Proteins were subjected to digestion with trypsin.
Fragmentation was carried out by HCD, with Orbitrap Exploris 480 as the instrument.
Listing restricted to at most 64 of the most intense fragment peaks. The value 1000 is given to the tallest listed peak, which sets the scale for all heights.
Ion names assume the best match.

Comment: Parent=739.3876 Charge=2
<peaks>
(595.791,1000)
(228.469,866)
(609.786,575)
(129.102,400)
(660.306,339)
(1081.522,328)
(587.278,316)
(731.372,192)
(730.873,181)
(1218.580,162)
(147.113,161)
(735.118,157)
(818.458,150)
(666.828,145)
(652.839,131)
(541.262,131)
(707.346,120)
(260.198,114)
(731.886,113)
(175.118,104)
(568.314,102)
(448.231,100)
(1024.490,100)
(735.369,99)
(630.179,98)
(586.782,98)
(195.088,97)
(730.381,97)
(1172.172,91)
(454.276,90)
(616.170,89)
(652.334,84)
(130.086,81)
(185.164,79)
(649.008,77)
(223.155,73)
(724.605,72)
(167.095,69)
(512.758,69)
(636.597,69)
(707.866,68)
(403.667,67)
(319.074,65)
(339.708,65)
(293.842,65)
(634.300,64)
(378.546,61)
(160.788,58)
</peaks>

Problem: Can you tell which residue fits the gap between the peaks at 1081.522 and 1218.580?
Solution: The distance between the peaks is 137.058, which fits the residue mass of histidine (H), 137.059.

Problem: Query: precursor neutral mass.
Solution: The value is 1476.761 Da, the product of (m/z − 1.00728) and 2.

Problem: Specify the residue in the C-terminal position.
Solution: The residue is lysine (K).

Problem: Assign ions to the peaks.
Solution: 129.102 is y1-H2O | 130.086 is y1-NH3 | 147.113 is y1 | 260.198 is y2 | 448.231 is b4 | 454.276 is y4 | 512.758 is b9²⁺ | 541.262 is b10²⁺ | 568.314 is y5 | 609.786 is b11²⁺ | 660.306 is b6 | 730.381 is precursor-H2O²⁺ | 730.873 is precursor-NH3²⁺ | 731.372 is precursor-NH3²⁺ 13C | 818.458 is y7 | 1024.490 is b9 | 1081.522 is b10 | 1218.580 is b11

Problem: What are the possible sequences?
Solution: GFSRPDHLNGHIK
Confidence: 0.99
Also possible: none in contention

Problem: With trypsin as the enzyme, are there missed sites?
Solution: Missed sites: 0.